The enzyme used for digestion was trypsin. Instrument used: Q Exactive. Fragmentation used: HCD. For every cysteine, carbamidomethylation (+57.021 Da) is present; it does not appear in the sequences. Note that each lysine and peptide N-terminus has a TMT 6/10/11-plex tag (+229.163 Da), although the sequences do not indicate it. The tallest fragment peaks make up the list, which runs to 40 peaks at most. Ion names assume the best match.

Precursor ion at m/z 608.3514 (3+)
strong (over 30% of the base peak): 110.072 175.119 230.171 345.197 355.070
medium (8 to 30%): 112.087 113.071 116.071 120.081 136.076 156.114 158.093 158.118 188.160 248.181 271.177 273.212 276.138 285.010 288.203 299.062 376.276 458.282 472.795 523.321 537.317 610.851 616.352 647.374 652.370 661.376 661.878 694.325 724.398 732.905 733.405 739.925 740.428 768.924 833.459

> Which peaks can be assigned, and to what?
175.12 is y1; 288.20 is y2; 739.93 is y10++; 345.20 is b1; 458.28 is b2; 472.80 is b4++; 537.32 is b5++; 610.85 is b6++; 661.38 is b7++; 732.91 is b8++; 158.09 is y1-NH3; 271.18 is y2-NH3; 652.37 is b7-H2O++; 616.35 is internal KEE; 112.09 is imm R-NH3; 120.08 is imm F; 230.17 is tag ion; 661.88 is b7++ isotope; 733.41 is b8++ isotope; 740.43 is y10++ isotope

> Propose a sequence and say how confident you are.
DLKEEFTE(me)ALR, 90%

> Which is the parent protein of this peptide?
Tripeptidyl-peptidase 2 (Tpp2, Q64514), residues 1029 to 1039.